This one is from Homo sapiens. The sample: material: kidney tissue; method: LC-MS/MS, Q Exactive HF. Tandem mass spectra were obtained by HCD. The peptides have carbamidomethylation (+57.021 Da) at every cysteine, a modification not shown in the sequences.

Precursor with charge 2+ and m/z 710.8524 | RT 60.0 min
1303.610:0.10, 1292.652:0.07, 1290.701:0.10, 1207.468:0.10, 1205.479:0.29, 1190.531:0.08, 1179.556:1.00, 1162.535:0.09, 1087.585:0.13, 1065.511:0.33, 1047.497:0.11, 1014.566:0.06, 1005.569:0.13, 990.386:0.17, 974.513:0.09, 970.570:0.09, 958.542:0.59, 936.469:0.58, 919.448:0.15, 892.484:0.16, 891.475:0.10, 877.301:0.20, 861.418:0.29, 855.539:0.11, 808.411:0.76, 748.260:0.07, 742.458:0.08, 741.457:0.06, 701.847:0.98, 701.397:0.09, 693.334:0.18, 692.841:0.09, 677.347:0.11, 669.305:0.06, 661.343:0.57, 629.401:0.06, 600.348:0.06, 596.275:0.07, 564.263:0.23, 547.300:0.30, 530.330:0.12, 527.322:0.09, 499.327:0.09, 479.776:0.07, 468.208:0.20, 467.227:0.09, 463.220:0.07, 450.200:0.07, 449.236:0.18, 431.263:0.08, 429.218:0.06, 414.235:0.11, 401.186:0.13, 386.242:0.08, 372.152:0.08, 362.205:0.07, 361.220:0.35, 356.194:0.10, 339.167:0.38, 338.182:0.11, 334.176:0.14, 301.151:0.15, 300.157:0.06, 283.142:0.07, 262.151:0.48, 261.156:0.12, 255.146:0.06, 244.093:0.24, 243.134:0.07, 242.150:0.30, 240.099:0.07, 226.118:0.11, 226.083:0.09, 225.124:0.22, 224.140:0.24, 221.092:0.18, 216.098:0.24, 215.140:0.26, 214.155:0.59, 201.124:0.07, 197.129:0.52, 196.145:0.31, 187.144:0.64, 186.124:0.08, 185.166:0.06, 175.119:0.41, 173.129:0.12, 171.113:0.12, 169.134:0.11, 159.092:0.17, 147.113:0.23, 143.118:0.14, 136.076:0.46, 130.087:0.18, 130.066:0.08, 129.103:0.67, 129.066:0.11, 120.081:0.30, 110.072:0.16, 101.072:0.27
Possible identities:
  QLNEQFNWVSR, 99%
Mass error: +0.5 ppm; Protein match: Clusterin (CLU, P10909); Species: Homo sapiens; Residues whose order the peaks leave open: none
Ion assignments: 101.072 a1 | 120.081 F immonium | 159.092 W immonium | 175.119 y1 | 214.155 a2 | 216.098 NE-CO internal | 224.140 b2-H2O | 225.124 b2-NH3 | 226.083 NE-H2O internal | 242.150 b2 | 244.093 NE internal | 262.151 y2 | 338.182 b3-H2O | 339.167 b3-NH3 | 356.194 b3 | 361.220 y3 | 372.152 NEQ internal | 467.227 b4-H2O | 468.208 b4-NH3 | 547.300 y4 | 596.275 b5-NH3 | 661.343 y5 | 701.847 precursor-H2O 2+ | 808.411 y6 | 919.448 y7-NH3 | 936.469 y7 | 1047.497 y8-H2O | 1065.511 y8 | 1162.535 y9-NH3 | 1179.556 y9 | 1292.652 y10